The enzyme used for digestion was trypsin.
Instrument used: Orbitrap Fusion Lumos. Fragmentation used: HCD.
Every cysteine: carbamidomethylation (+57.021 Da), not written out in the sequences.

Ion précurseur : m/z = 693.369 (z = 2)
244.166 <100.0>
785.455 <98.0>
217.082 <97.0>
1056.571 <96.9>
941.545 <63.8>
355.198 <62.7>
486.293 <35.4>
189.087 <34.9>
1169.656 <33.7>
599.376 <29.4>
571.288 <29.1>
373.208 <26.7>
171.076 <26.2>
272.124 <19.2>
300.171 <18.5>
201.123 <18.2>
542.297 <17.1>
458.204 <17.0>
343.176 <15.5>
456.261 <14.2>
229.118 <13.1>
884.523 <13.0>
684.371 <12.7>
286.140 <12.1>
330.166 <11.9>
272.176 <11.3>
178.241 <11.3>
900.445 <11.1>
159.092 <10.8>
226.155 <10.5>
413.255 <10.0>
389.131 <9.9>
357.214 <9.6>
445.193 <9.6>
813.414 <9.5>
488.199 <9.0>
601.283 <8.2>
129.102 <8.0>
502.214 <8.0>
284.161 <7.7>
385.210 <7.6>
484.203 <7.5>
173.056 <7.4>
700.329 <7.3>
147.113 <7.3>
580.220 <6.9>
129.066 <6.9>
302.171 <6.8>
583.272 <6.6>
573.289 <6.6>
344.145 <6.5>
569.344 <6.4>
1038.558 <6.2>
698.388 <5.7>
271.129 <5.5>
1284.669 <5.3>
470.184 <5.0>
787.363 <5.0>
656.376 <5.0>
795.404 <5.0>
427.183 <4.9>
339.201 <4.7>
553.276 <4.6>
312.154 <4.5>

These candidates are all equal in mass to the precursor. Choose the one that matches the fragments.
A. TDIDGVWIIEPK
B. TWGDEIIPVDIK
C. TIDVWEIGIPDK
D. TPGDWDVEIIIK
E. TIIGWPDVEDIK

A. Matched fragment ions of the b and y series: 17 for A, 2 for B, 4 for C, 2 for D and 2 for E.

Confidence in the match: secure
Peak annotations: y1 +K (147.113), y2 +P (244.166), y3 +E (373.208), y4 +I (486.293), y5 +I (599.376), y6 +W (785.455), y7 +V (884.523), y8 +G (941.545), y9 +D (1056.571), y10 +I (1169.656), b2 +TD (217.082), b3 +I (330.166), b4 +D (445.193), b5 +G (502.214), b6 +V (601.283), b7 +W (787.363), b8 +I (900.445), y1-H2O (129.102), y2-H2O (226.155), y3-H2O (355.198), y9-H2O (1038.558), b3-H2O (312.154), b4-H2O (427.183), b5-H2O (484.203), b6-H2O (583.272), a2 (189.087), a3 (302.171), a6 (573.289), internal DG (173.056), internal DI-CO (201.123), internal DI (229.118), internal DGV (272.124), internal WI-CO (272.176), internal IDG (286.140), internal WI (300.171), internal GVW (343.176), internal DID (344.145), internal IDGV (385.210), internal WII (413.255), internal GVWI (456.261), internal DGVW (458.204), internal WIIE (542.297), immonium W (159.092)